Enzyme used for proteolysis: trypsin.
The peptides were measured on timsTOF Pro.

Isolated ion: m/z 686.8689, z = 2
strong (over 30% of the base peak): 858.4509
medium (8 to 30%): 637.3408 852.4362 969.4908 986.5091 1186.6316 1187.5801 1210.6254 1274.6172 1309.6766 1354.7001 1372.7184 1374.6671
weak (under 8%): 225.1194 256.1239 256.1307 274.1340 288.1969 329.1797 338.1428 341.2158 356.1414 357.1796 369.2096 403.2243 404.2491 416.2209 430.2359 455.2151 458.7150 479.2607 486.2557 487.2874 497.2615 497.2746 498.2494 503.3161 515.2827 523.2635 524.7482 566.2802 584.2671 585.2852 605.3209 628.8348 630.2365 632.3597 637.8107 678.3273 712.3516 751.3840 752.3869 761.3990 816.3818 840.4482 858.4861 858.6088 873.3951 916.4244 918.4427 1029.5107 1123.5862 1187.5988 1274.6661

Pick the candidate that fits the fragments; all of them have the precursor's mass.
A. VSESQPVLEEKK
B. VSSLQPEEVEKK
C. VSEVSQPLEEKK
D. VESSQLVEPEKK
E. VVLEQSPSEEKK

The peptide is VSSLQPEEVEKK (B).

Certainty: 99%
Peak annotations: 256.1307 = b3-H2O, 329.1797 = internal-SLQ, 356.1414 = internal-PEE, 369.2096 = b4-H2O, 404.2491 = y3, 455.2151 = internal-PEEV, 486.2557 = internal-EVEK, 487.2874 = a5, 497.2746 = b5-H2O, 498.2494 = b5-NH3, 503.3161 = y4, 515.2827 = b5, 632.3597 = y5, 637.3408 = y11^2, 712.3516 = internal-PEEVEK, 761.3990 = y6, 840.4482 = y7-H2O, 858.4509 = y7, 969.4908 = b9, 986.5091 = y8, 1186.6316 = y10